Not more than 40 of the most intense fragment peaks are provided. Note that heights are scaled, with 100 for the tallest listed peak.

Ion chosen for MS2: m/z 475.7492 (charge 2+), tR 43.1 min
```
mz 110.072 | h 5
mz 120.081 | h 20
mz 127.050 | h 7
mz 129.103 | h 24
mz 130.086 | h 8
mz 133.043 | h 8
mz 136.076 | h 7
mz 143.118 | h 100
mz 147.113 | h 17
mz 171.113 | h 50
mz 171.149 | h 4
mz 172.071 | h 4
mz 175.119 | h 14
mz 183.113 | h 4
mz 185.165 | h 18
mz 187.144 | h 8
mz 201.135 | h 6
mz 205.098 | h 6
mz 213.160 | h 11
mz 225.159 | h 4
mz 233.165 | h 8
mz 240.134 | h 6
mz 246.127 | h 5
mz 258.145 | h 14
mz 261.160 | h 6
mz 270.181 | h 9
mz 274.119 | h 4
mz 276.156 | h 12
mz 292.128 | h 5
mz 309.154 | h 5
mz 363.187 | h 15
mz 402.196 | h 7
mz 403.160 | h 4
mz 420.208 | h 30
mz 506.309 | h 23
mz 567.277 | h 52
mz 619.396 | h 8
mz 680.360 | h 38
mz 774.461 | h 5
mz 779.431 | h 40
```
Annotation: y1 (175.12) | y4 (506.31) | y5 (619.40) | y6 (779.43) | b2 (172.07) | imm(F) (120.08) | imm(C(cam)) (133.04)
Match: GNC(cam)IAFIR
Confidence in the match: very high, 99%
Calculated monoisotopic mass: 949.4804 Da
Error: +3.7 ppm
Explained intensity: 19%
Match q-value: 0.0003
Residues the ladder does not order: G1-N2, A5-I7
Likely co-fragmented peptide: AVVLFGSEK [z=2] - y1 (147.11) | b2 (171.11) | b3 (270.18) | y2 (276.16) | y3 (363.19) | y4 (420.21) | y5 (567.28) | y6 (680.36)

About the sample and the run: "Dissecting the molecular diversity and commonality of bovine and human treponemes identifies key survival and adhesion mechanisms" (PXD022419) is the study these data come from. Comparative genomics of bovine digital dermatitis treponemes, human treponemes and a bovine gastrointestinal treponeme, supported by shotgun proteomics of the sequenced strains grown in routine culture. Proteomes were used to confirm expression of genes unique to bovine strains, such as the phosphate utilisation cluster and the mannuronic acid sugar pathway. Sample details: material: cell pellet. The peptides come from proteins digested with trypsin. MS instrument: Q Exactive.